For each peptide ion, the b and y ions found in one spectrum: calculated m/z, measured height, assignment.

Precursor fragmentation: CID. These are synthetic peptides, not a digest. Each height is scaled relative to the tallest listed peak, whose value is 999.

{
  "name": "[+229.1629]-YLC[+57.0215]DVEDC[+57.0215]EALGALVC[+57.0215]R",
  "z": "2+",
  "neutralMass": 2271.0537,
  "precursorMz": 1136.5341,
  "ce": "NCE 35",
  "msms": [[1937.919,40,"b15"],[1879.835,160,"y16"],[1838.850,40,"b14"],[1766.751,160,"y15"],[1725.766,80,"b13"],[1654.729,50,"b12"],[1606.720,140,"y14"],[1597.708,140,"b11"],[1491.693,669,"y13"],[1484.624,190,"b10"],[1413.586,180,"b9"],[1392.625,240,"y12"],[1284.544,90,"b8"],[1263.582,300,"y11"],[1148.555,749,"y10"],[1124.513,330,"b7"],[1009.486,300,"b6"],[988.524,70,"y9"],[880.444,240,"b5"],[859.482,330,"y8"],[803.864,20,"y14++"],[788.445,120,"y7"],[781.375,999,"b4"],[746.350,10,"y13++"],[675.361,200,"y6"],[666.348,110,"b3"],[632.295,10,"y11++"],[618.339,60,"y5"],[574.781,10,"y10++"],[547.302,60,"y4"],[506.318,160,"b2"],[434.218,30,"y3"],[393.234,160,"b1"],[335.150,20,"y2"]]
}

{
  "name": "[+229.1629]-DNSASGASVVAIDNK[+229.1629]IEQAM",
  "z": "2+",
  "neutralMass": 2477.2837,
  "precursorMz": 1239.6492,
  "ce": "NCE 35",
  "msms": [[1933.026,40,"y17"],[1888.018,20,"b15"],[1861.989,80,"y16"],[1774.957,90,"y15"],[1717.936,50,"y14"],[1646.898,190,"y13"],[1559.866,90,"y12"],[1530.760,50,"b14"],[1460.798,330,"y11"],[1416.717,759,"b13"],[1361.730,539,"y10"],[1301.690,290,"b12"],[1290.693,220,"y9"],[1188.606,360,"b11"],[1177.608,450,"y8"],[1165.124,400,"b19++"],[1129.605,899,"b18++"],[1117.569,609,"b10"],[1067.554,20,"y19++"],[1065.576,709,"b17++"],[1062.582,999,"y7"],[1018.500,360,"b9"],[1010.533,10,"y18++"],[1001.055,599,"b16++"],[948.539,80,"y6"],[944.512,460,"b15++"],[931.498,30,"y16++"],[919.432,290,"b8"],[832.400,300,"b7"],[761.363,170,"b6"],[730.903,10,"y11++"],[704.341,120,"b5"],[617.309,160,"b4"],[546.272,100,"b3"],[459.240,50,"b2"],[345.197,10,"b1"]]
}

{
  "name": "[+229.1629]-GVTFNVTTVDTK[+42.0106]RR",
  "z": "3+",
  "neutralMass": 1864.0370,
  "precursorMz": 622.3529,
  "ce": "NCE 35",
  "msms": [[1263.678,250,"b10"],[1148.651,10,"b9"],[1049.583,30,"b8"],[1018.564,10,"y8"],[948.535,60,"b7"],[917.516,10,"y7"],[847.488,450,"b6"],[845.970,529,"b13++"],[816.469,20,"y6"],[789.934,50,"y13++"],[767.919,10,"b12++"],[748.419,410,"b5"],[740.399,110,"y12++"],[717.400,50,"y5"],[689.875,50,"y11++"],[634.376,100,"b4"],[616.341,470,"y10++"],[602.373,300,"y4"],[559.320,30,"y9++"],[509.786,50,"y8++"],[501.326,30,"y3"],[487.308,160,"b3"],[459.262,70,"y7++"],[408.738,40,"y6++"],[386.260,70,"b2"],[359.204,50,"y5++"],[331.220,20,"y2"],[301.690,999,"y4++"],[287.192,20,"b1"]]
}

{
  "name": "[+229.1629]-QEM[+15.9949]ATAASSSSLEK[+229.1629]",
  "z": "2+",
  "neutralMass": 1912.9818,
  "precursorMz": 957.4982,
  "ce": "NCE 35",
  "msms": [[1538.721,250,"b13"],[1280.690,250,"y11"],[1209.652,500,"y10"],[1108.605,500,"y9"],[1037.568,749,"y8"],[966.531,500,"y7"],[948.466,749,"b7"],[879.498,999,"y6"],[877.429,749,"b6"],[792.466,250,"y5"],[705.434,250,"y4"],[640.848,250,"y11++"],[634.307,250,"b3"],[505.318,250,"y2"],[487.271,749,"b2"],[376.276,749,"y1"]]
}

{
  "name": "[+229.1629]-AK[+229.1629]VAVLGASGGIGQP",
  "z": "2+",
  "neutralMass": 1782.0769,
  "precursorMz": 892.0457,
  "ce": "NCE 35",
  "msms": [[1539.962,10,"b13"],[1482.941,10,"b12"],[1369.857,10,"b11"],[1255.814,20,"b9"],[1168.782,40,"b8"],[1097.745,10,"b7"],[1040.723,50,"b6"],[927.639,40,"b5"],[856.452,10,"y10"],[834.514,999,"b14++"],[828.571,20,"b4"],[770.485,120,"b13++"],[743.368,20,"y9"],[741.974,260,"b12++"],[685.432,170,"b11++"],[658.465,10,"b2"],[656.921,20,"b10++"],[628.411,50,"b9++"],[584.895,20,"b8++"],[549.376,10,"b7++"]]
}

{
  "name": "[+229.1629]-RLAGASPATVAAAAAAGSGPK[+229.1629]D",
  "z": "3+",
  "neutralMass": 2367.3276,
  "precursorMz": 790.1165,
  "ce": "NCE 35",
  "msms": [[1224.726,10,"b11"],[1153.689,10,"b10"],[1144.616,10,"y11"],[1073.579,20,"y10"],[1002.542,60,"y9"],[931.505,120,"y8"],[890.997,410,"b19++"],[882.536,190,"b7"],[862.486,719,"b18++"],[860.468,190,"y7"],[818.970,420,"b17++"],[754.941,999,"b15++"],[732.409,170,"y5"],[719.422,450,"b14++"],[683.904,280,"b13++"],[657.864,20,"y13++"],[648.385,160,"b12++"],[645.377,360,"y4"],[612.867,80,"b11++"],[588.355,240,"y3"],[577.348,30,"b10++"],[570.393,10,"b3"],[527.814,20,"b9++"],[491.303,10,"y2"],[386.271,10,"b1"]]
}

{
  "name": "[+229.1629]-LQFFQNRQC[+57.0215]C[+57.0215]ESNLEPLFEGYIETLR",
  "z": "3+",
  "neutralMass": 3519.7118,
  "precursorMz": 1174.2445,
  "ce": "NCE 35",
  "msms": [[1941.890,10,"b13"],[1780.912,110,"y15"],[1740.815,20,"b11"],[1693.880,30,"y14"],[1673.807,130,"b25++"],[1617.265,40,"b24++"],[1589.740,260,"y25++"],[1579.837,80,"y13"],[1566.741,130,"b23++"],[1525.710,70,"y24++"],[1502.220,40,"b22++"],[1466.753,180,"y12"],[1451.742,80,"b9"],[1445.678,80,"b21++"],[1378.642,40,"y22++"],[1364.146,30,"b20++"],[1337.710,999,"y11"],[1335.636,260,"b19++"],[1314.613,70,"y21++"],[1291.711,30,"b8"],[1271.115,50,"b18++"],[1257.591,70,"y20++"],[1240.657,50,"y10"],[1197.580,50,"b17++"],[1163.652,20,"b7"],[1141.038,60,"b16++"],[1127.573,170,"y9"],[1115.511,30,"y18++"],[1092.512,789,"b15++"],[1035.496,20,"y17++"],[1027.990,230,"b14++"],[1007.551,60,"b6"],[980.505,100,"y8"],[971.448,440,"b13++"],[914.427,70,"b12++"],[893.508,70,"b5"],[890.959,10,"y15++"],[870.911,190,"b11++"],[851.462,280,"y7"],[847.443,10,"y14++"],[806.390,30,"b10++"],[794.441,30,"y6"],[790.422,10,"y13++"],[765.450,60,"b4"],[726.374,30,"b9++"],[669.359,30,"y11++"],[646.359,20,"b8++"],[631.377,30,"y5"],[618.381,50,"b3"],[582.330,30,"b7++"],[518.293,20,"y4"],[471.313,50,"b2"],[389.251,30,"y3"],[343.254,30,"b1"]]
}